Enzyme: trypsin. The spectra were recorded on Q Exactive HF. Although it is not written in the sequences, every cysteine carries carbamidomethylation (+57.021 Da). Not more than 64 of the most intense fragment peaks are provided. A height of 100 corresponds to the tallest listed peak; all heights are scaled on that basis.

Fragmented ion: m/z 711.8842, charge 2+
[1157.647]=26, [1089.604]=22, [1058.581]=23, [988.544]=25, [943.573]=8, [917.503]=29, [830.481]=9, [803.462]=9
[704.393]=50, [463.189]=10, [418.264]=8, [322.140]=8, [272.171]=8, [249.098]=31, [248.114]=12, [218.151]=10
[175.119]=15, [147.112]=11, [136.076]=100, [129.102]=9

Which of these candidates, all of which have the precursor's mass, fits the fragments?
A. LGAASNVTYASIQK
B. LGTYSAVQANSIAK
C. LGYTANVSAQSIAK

C = LGYTANVSAQSIAK.

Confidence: 99%
Identified fragments: 147.11 = y1; 218.15 = y2; 418.26 = y4; 704.39 = y7; 803.46 = y8; 917.50 = y9; 988.54 = y10; 1089.60 = y11; 129.10 = y1-H2O; 322.14 = int. GYT; 136.08 = imm(Y)